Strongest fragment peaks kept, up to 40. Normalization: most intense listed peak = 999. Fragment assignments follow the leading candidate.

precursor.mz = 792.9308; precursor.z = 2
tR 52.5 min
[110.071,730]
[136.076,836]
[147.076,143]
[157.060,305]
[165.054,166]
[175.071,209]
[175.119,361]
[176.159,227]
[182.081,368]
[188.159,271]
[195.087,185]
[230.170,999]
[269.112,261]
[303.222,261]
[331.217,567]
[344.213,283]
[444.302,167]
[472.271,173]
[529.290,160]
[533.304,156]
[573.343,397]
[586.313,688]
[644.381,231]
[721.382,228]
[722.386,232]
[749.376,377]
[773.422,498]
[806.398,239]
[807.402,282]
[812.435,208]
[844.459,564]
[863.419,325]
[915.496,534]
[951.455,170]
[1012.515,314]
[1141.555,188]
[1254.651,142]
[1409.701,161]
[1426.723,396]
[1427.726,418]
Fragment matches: {"110.07": "immonium H", "175.12": "y1", "230.17": "intact tag", "303.22": "a1", "331.22": "b1", "444.30": "b2", "533.30": "y5", "573.34": "b3", "644.38": "b4", "773.42": "b5", "812.44": "y8", "844.46": "b6", "915.50": "b7", "1012.52": "y10", "1141.56": "y11", "1254.65": "y12"}
Rank 1: (tmt)-TIEAEAAHGTVTR (confident, 99%)
Calculated monoisotopic mass: 1583.8470 Da
Backbone bonds with an ion: 9 of 12
Organism: Homo sapiens
Stretches of unproven order: G9-T12

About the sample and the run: The sample analysed here came from Homo sapiens. Enzyme: trypsin. Mass spectrometer used: Q Exactive.